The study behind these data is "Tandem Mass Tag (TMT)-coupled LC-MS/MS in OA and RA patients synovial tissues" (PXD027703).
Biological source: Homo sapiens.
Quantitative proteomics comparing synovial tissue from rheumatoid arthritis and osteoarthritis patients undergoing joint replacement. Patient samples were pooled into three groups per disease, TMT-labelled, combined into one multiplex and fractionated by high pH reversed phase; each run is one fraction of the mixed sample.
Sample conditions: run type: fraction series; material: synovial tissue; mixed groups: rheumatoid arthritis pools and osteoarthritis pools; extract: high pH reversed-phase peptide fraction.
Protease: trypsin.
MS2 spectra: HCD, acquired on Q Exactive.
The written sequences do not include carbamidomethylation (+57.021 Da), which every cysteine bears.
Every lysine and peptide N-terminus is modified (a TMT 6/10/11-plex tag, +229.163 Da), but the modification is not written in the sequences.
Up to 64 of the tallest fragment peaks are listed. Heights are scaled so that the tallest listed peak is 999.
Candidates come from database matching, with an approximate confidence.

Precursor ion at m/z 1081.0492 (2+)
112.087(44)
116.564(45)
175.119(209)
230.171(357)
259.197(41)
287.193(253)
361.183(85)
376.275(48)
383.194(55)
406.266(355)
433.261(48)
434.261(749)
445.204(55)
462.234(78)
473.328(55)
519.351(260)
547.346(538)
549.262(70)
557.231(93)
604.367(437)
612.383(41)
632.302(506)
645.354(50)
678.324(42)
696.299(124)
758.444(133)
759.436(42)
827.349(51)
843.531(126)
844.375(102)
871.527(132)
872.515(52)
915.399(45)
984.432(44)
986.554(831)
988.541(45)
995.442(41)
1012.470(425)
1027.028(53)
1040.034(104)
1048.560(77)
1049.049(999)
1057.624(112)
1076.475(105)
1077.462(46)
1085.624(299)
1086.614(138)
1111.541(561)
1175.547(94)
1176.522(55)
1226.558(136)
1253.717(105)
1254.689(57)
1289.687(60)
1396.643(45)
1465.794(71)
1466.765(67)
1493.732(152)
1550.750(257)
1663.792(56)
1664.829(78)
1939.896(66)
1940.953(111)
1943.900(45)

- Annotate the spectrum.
  1049.049 (precursor-CH4SO 2+) | 986.554 (b8) | 434.261 (b2) | 1111.541 (y11-CH4SO) | 547.346 (b3) | 632.302 (y6-CH4SO) | 604.367 (b4) | 1012.470 (y10-CH4SO) | 230.171 (intact tag) | 406.266 (a2) | 1085.624 (b9) | 519.351 (a3) | 1550.750 (y16-CH4SO) | 287.193 (b1) | 175.119 (y1) | 1493.732 (y15-CH4SO) | 758.444 (b6) | 871.527 (b7) | 843.531 (a7) | 696.299 (y6) | 1057.624 (a9) | 1076.475 (y10) | 1253.717 (b11) | 1175.547 (y11) | 361.183 (y3) | 462.234 (y4) | 1465.794 (b13) | 549.262 (y5) | 445.204 (y4-NH3) | 383.194 (int(PGID)) | 112.087 (immonium R-NH3) | 259.197 (a1)

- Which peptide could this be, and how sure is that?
  GFIGPGIDVPAPDM(+15.99)STGER
Posterior probability: 0.99
Runners-up: -

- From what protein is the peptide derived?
  Glutamate dehydrogenase 1, mitochondrial (GLUD1, P00367), residues 213 to 231.

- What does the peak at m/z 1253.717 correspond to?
  m/z 1253.717 is b11: the first 11 residues (GFIGPGIDVPA), charge 1+.

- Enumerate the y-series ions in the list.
  y1, y3, y4, y5, y6, y10 and y11.